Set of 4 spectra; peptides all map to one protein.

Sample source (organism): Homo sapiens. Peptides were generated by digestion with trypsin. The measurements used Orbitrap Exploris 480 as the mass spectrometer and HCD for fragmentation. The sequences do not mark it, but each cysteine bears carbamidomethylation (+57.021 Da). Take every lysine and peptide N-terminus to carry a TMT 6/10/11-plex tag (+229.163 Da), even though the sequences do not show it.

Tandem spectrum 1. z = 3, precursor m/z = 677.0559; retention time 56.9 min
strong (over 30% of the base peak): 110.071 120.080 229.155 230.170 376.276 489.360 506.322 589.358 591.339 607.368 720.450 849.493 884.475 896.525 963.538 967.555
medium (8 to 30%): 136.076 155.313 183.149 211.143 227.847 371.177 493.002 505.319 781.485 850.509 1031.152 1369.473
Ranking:
* YLTLENVADLVRPSPL (99%)
Peak assignments: 229.16 (y2), 781.49 (y7), 896.53 (y8), 967.56 (y9), 506.32 (b2), 607.37 (b3), 720.45 (b4), 849.49 (b5), 963.54 (b6), 211.14 (y2-H2O), 589.36 (b3-H2O), 136.08 (Imm-Y), 230.17 (cleaved tag)

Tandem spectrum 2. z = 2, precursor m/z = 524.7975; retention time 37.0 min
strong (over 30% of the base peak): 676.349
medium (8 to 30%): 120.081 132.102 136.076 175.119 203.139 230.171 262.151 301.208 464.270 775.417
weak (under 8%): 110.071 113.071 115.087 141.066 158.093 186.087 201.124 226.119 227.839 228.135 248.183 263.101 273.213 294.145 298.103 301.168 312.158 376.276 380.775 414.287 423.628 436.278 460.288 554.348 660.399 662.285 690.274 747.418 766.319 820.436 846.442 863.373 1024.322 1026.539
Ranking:
* AYPDVAAL (99%)
Peak assignments: 132.10 (y1), 203.14 (y2), 301.21 (b1), 464.27 (b2), 676.35 (b4), 775.42 (b5), 273.21 (a1), 436.28 (a2), 747.42 (a5), 136.08 (Imm-Y), 230.17 (cleaved tag)

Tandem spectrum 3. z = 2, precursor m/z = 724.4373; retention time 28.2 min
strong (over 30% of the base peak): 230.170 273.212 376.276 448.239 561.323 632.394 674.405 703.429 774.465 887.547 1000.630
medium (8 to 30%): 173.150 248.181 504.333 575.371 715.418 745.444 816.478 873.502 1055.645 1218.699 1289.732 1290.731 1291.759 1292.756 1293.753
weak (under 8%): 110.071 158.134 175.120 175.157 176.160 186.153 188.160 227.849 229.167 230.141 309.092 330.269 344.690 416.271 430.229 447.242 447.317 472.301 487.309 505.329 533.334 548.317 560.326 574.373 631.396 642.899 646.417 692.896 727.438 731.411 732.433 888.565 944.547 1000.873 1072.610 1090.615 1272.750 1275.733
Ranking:
* W[Dioxidation]LLAAGAQK (90%)
Peak assignments: 376.28 (y1), 504.33 (y2), 575.37 (y3), 632.39 (y4), 703.43 (y5), 774.47 (y6), 887.55 (y7), 1000.63 (y8), 448.24 (b1), 561.32 (b2), 674.41 (b3), 745.44 (b4), 816.48 (b5), 873.50 (b6), 944.55 (b7), 487.31 (y2-NH3), 727.44 (b4-H2O), 646.42 (a3), 230.17 (cleaved tag)

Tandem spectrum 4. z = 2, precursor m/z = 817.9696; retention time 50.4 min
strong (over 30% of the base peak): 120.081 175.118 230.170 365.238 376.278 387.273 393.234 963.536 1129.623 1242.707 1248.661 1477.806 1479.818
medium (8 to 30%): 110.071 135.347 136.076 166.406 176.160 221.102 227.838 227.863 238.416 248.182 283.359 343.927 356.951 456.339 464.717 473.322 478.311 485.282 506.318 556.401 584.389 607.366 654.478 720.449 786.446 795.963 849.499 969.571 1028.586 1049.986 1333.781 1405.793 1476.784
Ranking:
* YLTLENVADLVR (99%)
Peak assignments: 175.12 (y1), 387.27 (y3), 786.45 (y7), 1028.59 (y9), 1129.62 (y10), 1242.71 (y11), 393.23 (b1), 506.32 (b2), 607.37 (b3), 720.45 (b4), 849.50 (b5), 963.54 (b6), 1248.66 (b9), 365.24 (a1), 136.08 (Imm-Y), 230.17 (cleaved tag)

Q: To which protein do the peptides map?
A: Tripeptidyl-peptidase 1 (TPP1, O14773).

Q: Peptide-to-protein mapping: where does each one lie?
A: YLTLENVADLVR (79-90), YLTLENVADLVRPSPL (79-94), WLLAAGAQK (102-110), AYPDVAAL (448-455).

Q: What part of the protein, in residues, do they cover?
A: The sequence coverage is 33 of 563 residues, equal to 6%.